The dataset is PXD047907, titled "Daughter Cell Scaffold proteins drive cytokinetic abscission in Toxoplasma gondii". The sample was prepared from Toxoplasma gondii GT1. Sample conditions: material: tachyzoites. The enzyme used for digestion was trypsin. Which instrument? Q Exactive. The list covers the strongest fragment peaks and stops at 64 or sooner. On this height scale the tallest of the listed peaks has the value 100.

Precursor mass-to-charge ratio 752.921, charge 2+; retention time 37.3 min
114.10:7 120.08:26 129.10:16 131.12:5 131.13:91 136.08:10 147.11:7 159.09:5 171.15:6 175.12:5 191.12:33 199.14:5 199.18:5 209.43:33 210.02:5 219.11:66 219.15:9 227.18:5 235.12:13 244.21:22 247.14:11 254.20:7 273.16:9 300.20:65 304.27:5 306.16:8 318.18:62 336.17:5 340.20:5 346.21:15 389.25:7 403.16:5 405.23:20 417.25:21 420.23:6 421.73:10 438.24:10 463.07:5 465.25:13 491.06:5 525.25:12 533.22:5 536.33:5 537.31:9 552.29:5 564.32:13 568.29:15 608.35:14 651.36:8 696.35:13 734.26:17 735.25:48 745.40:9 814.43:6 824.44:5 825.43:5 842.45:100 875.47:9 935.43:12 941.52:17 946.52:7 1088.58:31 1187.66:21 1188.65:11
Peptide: AFVVFVPHAVYQK
Posterior probability: 0.99
PTMs: none; Calculated monoisotopic mass: 1503.8238 Da; Bonds covered: 10 of 12; Measured neutral mass: 1503.827 Da; Order not shown by the fragments: A1-F2, Y11-Q12
Peak labels:
114.10 7 ?
120.08 26 imm F
129.10 16 y1-H2O
131.12 5 ?
131.13 91 ?
136.08 10 imm Y
147.11 7 y1
159.09 5 ?
171.15 6 VV-CO internal
175.12 5 ?
191.12 33 a2
199.14 5 VV internal
199.18 5 ?
209.43 33 ?
210.02 5 ?
219.11 66 b2
219.15 9 FV-CO internal
227.18 5 ?
235.12 13 PH internal
244.21 22 ?
247.14 11 FV internal
254.20 7 ?
273.16 9 ?
300.20 65 ?
304.27 5 ?
306.16 8 PHA internal
318.18 62 b3
336.17 5 ?
340.20 5 ?
346.21 15 FVV internal
389.25 7 a4
403.16 5 ?
405.23 20 VPHA internal
417.25 21 b4
420.23 6 ?
421.73 10 y7^2
438.24 10 y3
463.07 5 ?
465.25 13 ?
491.06 5 ?
525.25 12 ?
533.22 5 ?
536.33 5 ?
537.31 9 y4
552.29 5 ?
564.32 13 b5
568.29 15 PHAVY internal
608.35 14 y5
651.36 8 ?
696.35 13 PHAVYQ internal
734.26 17 ?
735.25 48 ?
745.40 9 y6
814.43 6 ?
824.44 5 ?
825.43 5 y7-NH3
842.45 100 y7
875.47 9 ?
935.43 12 ?
941.52 17 y8
946.52 7 ?
1088.58 31 y9
1187.66 21 y10
1188.65 11 ?